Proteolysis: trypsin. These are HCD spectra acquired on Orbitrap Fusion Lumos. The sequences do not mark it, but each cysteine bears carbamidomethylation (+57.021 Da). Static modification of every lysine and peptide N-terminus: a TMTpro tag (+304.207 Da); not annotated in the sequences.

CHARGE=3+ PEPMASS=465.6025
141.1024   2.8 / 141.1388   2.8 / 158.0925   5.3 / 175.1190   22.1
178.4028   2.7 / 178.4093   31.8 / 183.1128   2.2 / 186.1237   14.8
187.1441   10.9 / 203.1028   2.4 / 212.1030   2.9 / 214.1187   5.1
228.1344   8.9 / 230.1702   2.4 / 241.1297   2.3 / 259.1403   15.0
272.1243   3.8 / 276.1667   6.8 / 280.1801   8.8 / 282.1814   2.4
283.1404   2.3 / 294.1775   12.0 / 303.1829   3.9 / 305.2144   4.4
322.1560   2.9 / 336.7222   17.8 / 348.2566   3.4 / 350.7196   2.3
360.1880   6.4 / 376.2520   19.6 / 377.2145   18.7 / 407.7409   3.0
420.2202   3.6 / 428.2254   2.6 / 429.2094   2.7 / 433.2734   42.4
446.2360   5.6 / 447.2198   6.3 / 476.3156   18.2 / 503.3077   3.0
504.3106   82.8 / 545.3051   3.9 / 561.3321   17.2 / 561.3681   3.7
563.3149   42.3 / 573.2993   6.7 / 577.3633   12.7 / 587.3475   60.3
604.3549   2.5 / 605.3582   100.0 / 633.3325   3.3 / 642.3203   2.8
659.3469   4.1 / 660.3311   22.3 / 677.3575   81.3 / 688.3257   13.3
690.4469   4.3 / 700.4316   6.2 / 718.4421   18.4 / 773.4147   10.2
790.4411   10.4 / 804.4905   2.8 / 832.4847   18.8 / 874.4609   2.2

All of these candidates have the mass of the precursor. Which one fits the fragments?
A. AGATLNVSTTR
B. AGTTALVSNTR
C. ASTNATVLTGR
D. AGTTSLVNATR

Candidate A. Matching the b and y ions to the spectrum gives 12 for A, 4 for B, 2 for C and 4 for D.

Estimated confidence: almost certain
Ions assigned: y1-NH3 158.0925; y1 175.1190; int(NV-CO) 186.1237; int(TT) 203.1028; int(NV) 214.1187; int(LN) 228.1344; y2-NH3 259.1403; y2 276.1667; intact tag 305.2144; a1 348.2566; y3-NH3 360.1880; b1 376.2520; y3 377.2145; b2 433.2734; y4-H2O 446.2360; y4-NH3 447.2198; a3 476.3156; b3 504.3106; y5-H2O 545.3051; y5 563.3149; a4 577.3633; b4-H2O 587.3475; b4 605.3582; y6-H2O 659.3469; y6-NH3 660.3311; y6 677.3575; a5 690.4469; b5-H2O 700.4316; b5 718.4421; y7-NH3 773.4147; y7 790.4411; a6 804.4905; b6 832.4847; y8-NH3 874.4609